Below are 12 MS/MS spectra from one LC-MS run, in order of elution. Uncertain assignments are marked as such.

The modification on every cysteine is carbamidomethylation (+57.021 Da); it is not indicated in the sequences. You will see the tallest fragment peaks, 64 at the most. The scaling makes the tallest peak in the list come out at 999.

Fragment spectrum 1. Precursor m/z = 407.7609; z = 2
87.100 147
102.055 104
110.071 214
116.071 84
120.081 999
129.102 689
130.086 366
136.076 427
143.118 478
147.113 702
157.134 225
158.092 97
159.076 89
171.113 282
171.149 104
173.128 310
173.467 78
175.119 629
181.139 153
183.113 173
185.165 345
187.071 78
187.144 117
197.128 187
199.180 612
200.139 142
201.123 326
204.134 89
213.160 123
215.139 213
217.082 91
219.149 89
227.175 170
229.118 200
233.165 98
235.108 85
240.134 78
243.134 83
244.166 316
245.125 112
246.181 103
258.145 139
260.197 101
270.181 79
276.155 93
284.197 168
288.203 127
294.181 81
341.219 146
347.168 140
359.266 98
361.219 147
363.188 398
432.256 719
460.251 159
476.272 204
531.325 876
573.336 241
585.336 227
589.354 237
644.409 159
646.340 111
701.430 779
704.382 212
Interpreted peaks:
m/z 143.118: a2
m/z 158.092: y1-NH3
m/z 171.113: b2
m/z 175.119: y1
m/z 240.134: internal AVS-H2O
m/z 245.125: y2-NH3
m/z 258.145: internal AVS
m/z 270.181: internal GIV
m/z 284.197: b3
m/z 341.219: internal GIVA
m/z 361.219: y3
m/z 432.256: y4
m/z 531.325: y5
m/z 644.409: y6
m/z 701.430: y7
Candidates, best first:
- IGIVAVSR (likely)

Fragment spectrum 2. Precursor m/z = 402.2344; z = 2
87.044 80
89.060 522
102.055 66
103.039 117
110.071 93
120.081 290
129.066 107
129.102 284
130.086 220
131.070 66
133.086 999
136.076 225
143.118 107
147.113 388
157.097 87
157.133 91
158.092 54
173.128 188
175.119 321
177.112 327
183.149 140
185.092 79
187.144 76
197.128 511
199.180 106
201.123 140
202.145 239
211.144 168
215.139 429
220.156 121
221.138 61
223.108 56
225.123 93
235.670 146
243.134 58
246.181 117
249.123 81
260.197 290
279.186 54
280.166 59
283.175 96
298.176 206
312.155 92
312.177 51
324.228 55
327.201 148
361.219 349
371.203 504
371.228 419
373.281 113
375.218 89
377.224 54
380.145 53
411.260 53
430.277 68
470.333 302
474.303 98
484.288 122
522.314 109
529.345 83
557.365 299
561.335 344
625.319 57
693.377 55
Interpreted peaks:
m/z 102.055: a1
m/z 158.092: y1-NH3
m/z 175.119: y1
m/z 215.139: a2
m/z 225.123: b2-H2O
m/z 243.134: b2
m/z 312.155: b3-H2O
m/z 361.219: y3
m/z 474.303: y4
m/z 561.335: y5
Candidates, best first:
- ELSLSVR (unlikely)
- SGILDPAK as its M+3 isotope (unlikely)

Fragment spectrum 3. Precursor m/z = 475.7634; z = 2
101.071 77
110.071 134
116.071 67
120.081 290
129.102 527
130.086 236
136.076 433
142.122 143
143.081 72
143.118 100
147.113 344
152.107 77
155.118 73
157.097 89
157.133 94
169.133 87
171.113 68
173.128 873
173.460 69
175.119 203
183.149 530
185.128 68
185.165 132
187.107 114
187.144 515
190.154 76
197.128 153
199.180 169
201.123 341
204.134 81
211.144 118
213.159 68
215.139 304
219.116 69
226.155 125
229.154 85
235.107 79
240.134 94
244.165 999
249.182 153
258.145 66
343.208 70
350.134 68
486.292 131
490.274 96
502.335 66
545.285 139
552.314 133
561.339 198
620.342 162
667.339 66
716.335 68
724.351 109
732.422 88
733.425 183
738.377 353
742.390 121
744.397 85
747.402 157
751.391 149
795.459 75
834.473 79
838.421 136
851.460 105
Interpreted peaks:
m/z 120.081: Imm-F
m/z 129.102: y1-H2O
m/z 130.086: y1-NH3
m/z 147.113: y1
m/z 173.128: a2
m/z 187.107: y2-NH3
m/z 201.123: b2
m/z 204.134: y2
m/z 244.165: a3
m/z 561.339: y5
m/z 744.397: b7
m/z 747.402: y7
Candidates, best first:
- TVADPFIGK as its M+3 isotope (probable)
Residues the ladder does not order: T1-V2, A3-D4, P5-I7

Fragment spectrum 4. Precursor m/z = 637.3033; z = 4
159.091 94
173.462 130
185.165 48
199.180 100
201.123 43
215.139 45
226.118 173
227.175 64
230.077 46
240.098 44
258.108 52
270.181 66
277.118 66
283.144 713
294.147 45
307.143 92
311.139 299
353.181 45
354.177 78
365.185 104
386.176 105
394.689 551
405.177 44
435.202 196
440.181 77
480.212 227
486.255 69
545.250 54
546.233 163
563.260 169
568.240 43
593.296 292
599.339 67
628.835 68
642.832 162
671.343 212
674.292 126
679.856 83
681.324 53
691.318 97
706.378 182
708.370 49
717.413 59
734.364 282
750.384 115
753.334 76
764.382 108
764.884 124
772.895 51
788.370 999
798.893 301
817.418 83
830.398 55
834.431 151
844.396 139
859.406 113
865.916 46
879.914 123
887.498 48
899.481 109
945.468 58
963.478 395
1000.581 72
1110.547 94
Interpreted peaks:
m/z 159.091: Imm-W
m/z 201.123: internal IS
m/z 215.139: a2
m/z 226.118: internal PQ
m/z 307.143: y2
m/z 354.177: internal PQQ
m/z 386.176: y7-NH3^2
m/z 394.689: y7^2
m/z 435.202: y4
m/z 486.255: b4
m/z 546.233: y5-NH3
m/z 563.260: y5
m/z 593.296: b11^2
m/z 599.339: b5
m/z 642.832: b12^2
m/z 671.343: b13^2
m/z 674.292: y6-NH3
m/z 691.318: y6
m/z 764.382: b14^2
m/z 764.884: b14^2 13C
m/z 788.370: y7
m/z 844.396: b15^2
m/z 859.406: y8
m/z 879.914: b16^2
m/z 1110.547: b10-H2O
Candidates, best first:
- EIKDISGFTHGVGWCAPQQGACK (probable)
- KIEDISGFTHGVGWCAPQQGACK (unlikely)
Residues the ladder does not order: E1-D4, S6-G11, G20-A21, C22-K23

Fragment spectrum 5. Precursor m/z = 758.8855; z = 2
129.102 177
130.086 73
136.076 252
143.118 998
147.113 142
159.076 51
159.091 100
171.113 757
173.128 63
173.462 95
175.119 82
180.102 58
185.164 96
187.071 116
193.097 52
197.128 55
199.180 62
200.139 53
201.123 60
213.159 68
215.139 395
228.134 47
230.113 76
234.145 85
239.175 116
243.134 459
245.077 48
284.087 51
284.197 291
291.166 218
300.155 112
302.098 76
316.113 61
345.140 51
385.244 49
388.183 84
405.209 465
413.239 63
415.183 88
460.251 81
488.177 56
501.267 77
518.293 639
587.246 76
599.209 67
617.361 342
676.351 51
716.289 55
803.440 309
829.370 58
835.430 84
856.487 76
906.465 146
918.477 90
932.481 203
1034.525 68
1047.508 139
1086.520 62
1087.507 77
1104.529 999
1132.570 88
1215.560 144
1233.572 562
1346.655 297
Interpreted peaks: -
Candidates, best first: unassigned

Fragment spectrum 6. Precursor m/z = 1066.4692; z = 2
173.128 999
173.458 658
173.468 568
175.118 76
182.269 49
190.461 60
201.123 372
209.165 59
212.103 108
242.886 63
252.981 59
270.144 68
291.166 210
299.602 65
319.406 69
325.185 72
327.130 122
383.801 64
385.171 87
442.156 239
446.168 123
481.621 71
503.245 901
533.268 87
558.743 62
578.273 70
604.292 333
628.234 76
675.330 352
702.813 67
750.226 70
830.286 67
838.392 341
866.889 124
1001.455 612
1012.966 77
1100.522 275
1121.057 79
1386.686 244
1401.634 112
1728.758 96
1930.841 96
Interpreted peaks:
m/z 173.128: a2
m/z 201.123: b2
m/z 212.103: internal PN
m/z 270.144: b3-H2O
m/z 291.166: y3
m/z 327.130: internal DPN
m/z 385.171: b4-H2O
m/z 442.156: internal DPND
m/z 503.245: y5
m/z 604.292: y6
m/z 628.234: internal PNDDW
m/z 675.330: y7
m/z 838.392: y8
m/z 1001.455: y9
m/z 1100.522: y10
m/z 1401.634: y12
Candidates, best first:
- TVSDPNDDWVYYATPDGSK as its M+2 isotope (probable)
Residues the ladder does not order: T1-V2, S3-D7, D8-W9, P15-D16, G17-K19

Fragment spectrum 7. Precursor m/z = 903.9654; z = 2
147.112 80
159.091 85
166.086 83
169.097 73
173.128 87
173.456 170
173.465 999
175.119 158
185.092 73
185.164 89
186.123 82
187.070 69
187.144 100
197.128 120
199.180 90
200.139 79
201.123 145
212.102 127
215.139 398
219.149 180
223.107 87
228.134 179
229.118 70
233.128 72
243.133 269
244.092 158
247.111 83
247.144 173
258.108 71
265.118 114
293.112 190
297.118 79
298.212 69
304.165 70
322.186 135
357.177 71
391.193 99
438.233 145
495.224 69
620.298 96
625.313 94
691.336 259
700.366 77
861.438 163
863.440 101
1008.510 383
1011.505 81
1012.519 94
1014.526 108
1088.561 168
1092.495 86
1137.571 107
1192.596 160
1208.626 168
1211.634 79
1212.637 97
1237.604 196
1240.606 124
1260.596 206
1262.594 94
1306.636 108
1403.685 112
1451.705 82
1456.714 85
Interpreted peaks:
m/z 175.119: y1
m/z 215.139: a2
m/z 243.133: b2
m/z 357.177: internal INE
m/z 391.193: y3
m/z 620.298: y5
m/z 691.336: y6
m/z 861.438: y8
m/z 1008.510: y9
m/z 1208.626: y11
m/z 1451.705: y13
Candidates, best first:
- EIINETVFAVATQESR (confident)
Residues the ladder does not order: E1-I2, N4-E5, T6-V7, A9-V10, T12-Q13, E14-S15

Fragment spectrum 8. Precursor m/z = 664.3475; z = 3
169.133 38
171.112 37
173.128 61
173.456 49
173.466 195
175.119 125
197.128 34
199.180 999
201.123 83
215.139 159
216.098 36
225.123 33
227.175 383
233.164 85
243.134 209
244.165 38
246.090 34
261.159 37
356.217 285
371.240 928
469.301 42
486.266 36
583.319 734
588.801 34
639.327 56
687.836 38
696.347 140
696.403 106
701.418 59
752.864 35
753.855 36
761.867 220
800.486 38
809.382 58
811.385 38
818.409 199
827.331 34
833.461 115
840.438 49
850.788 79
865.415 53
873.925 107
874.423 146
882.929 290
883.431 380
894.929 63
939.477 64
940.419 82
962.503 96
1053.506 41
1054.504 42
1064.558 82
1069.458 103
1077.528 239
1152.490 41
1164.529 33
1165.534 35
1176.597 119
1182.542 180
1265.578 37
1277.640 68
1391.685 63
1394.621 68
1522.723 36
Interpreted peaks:
m/z 169.133: internal PV-CO
m/z 171.112: internal AV
m/z 175.119: y1
m/z 197.128: internal PV
m/z 199.180: a2
m/z 215.139: internal LE-CO
m/z 225.123: internal LE-H2O
m/z 227.175: b2
m/z 243.134: internal LE
m/z 356.217: b3
m/z 371.240: y3
m/z 469.301: b4
m/z 486.266: y4
m/z 583.319: y5
m/z 696.403: y6
Candidates, best first:
- ILELM[Oxidation]DAVDNYIPDPVR as its M+2 isotope (likely)
- ILELM[Oxidation]DAVDN[Deamidated]YIPDPVR as its M+1 isotope (unlikely)

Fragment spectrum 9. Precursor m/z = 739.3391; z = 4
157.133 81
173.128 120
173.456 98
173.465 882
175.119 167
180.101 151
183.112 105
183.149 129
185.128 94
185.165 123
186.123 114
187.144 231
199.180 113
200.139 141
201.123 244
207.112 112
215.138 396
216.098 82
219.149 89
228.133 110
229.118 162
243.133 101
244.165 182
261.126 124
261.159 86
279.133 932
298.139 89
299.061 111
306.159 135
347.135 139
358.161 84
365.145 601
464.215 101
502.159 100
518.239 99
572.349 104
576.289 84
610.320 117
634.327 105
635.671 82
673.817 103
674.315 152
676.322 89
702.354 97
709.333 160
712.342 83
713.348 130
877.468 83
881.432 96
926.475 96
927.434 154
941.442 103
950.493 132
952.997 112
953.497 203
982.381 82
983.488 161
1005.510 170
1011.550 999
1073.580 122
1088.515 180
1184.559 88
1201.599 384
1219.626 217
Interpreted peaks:
m/z 175.119: y1
m/z 502.159: b5-H2O
m/z 576.289: y4
m/z 673.817: y11^2
m/z 674.315: y11^2 13C
m/z 709.333: y12^2
m/z 713.348: y5
m/z 982.381: b9
Candidates, best first:
- EGEGM[Oxidation]IFDSPAEAAIAYANGDIHYHTR as its M+3 isotope (probable)
Residues the ladder does not order: E1-S9, P10-I15, Y17-I22, Y24-T26

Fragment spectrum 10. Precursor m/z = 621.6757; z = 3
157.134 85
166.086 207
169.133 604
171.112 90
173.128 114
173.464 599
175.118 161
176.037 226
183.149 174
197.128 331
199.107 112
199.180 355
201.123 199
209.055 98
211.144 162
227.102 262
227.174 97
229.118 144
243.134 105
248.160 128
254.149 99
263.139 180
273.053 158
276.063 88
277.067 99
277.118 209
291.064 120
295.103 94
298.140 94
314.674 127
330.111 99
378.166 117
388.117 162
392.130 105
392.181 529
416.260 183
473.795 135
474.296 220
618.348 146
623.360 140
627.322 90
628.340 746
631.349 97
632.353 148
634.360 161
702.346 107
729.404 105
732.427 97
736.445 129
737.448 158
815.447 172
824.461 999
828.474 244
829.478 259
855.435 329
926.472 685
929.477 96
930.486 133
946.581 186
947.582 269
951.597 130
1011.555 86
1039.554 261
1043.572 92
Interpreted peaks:
m/z 157.134: a2
m/z 175.118: y1
m/z 314.674: y5^2
m/z 416.260: y3
m/z 627.322: b6
m/z 628.340: y5
m/z 824.461: y7
m/z 855.435: b8
m/z 926.472: b9
m/z 1011.555: a10
m/z 1039.554: b10
Candidates, best first:
- ALTHGFLDAIPVPDIQR (probable)
Residues the ladder does not order: A1-F6, L7-D8, P11-V12, P13-D14, I15-Q16

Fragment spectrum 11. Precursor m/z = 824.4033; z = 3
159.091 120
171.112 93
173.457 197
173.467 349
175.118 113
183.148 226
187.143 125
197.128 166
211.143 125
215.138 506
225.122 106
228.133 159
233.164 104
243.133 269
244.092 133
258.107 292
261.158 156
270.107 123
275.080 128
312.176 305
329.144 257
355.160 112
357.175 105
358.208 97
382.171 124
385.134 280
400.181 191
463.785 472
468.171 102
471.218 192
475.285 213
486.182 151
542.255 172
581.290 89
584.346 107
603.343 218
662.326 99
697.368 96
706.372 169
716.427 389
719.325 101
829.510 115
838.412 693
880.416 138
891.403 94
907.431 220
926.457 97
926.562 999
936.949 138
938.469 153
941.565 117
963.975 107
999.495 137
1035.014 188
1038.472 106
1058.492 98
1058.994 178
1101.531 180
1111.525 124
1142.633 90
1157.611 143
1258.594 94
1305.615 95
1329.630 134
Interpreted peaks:
m/z 215.138: a2
m/z 225.122: b2-H2O
m/z 243.133: b2
m/z 357.175: internal LNE
m/z 463.785: y9^2
m/z 475.285: y5
m/z 581.290: b5-H2O
m/z 603.343: y6
m/z 716.427: y7
m/z 829.510: y8
m/z 891.403: b7
m/z 926.562: y9
m/z 936.949: y17^2
m/z 1038.472: b8
m/z 1058.492: y19^2
m/z 1058.994: y19^2 13C
m/z 1142.633: y11
Candidates, best first:
- ELLNEYEFPGDDTPIIQGSALK + a sodium ion in place of a proton (+21.982 Da) (site open) (probable)

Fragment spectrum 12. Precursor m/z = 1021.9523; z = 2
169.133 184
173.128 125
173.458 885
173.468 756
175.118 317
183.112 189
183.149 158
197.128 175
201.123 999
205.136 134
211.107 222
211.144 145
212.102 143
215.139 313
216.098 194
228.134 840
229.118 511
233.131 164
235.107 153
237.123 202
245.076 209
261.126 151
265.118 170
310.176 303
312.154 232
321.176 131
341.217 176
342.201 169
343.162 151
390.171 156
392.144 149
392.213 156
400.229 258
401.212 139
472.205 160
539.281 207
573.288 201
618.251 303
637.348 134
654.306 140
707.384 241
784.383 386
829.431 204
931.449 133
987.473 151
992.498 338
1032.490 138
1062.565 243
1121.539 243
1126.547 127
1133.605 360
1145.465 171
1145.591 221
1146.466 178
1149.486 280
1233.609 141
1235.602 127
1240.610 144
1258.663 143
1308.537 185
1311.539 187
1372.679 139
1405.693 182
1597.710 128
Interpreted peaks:
m/z 211.107: b2-NH3
m/z 228.134: b2
m/z 321.176: y3
m/z 341.217: b3
m/z 392.213: y4
m/z 539.281: y5
m/z 654.306: y6
m/z 1145.465: y10
m/z 1146.466: y10 13C
m/z 1308.537: y11
Candidates, best first:
- LNIDEFYFDNDDFASSK as its M+3 isotope (probable)
Residues the ladder does not order: L1-N2, D4-F6, F8-D11, S15-K17

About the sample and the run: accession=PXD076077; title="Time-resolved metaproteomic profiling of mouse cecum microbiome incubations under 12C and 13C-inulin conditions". Proteolysis: trypsin. Fragmentation by HCD; spectra measured on Orbitrap Fusion.